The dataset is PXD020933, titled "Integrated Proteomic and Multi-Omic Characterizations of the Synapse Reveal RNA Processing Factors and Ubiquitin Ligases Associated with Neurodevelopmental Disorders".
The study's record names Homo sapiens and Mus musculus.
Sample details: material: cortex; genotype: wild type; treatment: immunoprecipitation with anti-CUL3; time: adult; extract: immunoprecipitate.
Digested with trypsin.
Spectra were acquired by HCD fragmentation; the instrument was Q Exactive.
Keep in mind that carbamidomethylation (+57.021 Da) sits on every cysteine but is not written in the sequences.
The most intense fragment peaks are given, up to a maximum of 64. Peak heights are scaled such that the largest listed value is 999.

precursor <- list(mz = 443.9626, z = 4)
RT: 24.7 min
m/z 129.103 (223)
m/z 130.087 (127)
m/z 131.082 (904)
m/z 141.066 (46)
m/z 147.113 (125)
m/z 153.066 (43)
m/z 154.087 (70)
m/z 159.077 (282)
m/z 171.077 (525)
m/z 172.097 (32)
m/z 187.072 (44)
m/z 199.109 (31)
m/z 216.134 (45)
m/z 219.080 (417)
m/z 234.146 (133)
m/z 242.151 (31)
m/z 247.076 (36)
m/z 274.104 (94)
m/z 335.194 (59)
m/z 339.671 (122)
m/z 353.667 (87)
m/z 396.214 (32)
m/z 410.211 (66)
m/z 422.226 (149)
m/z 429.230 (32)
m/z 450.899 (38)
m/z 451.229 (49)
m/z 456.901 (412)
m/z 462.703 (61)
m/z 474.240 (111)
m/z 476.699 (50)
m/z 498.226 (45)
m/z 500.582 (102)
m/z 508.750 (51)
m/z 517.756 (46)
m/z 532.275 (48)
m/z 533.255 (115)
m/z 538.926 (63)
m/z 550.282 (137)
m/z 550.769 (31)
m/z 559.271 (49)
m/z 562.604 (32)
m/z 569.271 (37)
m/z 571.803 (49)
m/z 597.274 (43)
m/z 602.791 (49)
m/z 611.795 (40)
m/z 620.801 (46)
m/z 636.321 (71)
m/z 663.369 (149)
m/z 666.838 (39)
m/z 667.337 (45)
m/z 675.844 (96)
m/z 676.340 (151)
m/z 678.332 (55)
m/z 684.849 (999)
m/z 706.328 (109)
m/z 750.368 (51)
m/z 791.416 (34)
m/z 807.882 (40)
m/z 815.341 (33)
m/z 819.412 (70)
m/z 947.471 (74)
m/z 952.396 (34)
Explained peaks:
- 147.113: y1 +K
- 234.146: y2 +S
- 335.194: y3 +T
- 422.226: y4 +S
- 550.282: y5 +Q
- 663.369: y6 +L
- 429.230: y8²⁺ +GH
- 571.803: y10²⁺ +RE
- 636.321: y11²⁺ +E
- 684.849: y12²⁺ +P
- 456.901: y12³⁺
- 750.368: y13²⁺ +M
- 500.582: y13³⁺
- 807.882: y14²⁺ +D
- 538.926: y14³⁺
- 562.604: y15³⁺ +A
- 159.077: b2 +SA
- 274.104: b3 +D
- 129.103: y1-H2O
- 130.087: y1-NH3
- 216.134: y2-H2O
- 532.275: y5-H2O
- 533.255: y5-NH3
- 675.844: y12-H2O²⁺
- 676.340: y12-NH3²⁺
- 141.066: b2-H2O
- 131.082: a2
- 187.072: int. AD
- 219.080: int. DM-CO
- 242.151: int. LQ
- 247.076: int. DM
- 569.271: int. PEREG
- 706.328: int. PEREGH
Proposed peptide: SADMPEREGHLQSTSK
How sure: confident
PTMs: none
Calculated monoisotopic mass: 1771.8159 Da
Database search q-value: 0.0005
Protein: Myosin phosphatase Rho-interacting protein (Mprip, Q5SWZ5)
Protein positions: 1135-1150
Precursor neutral mass: 1771.821 Da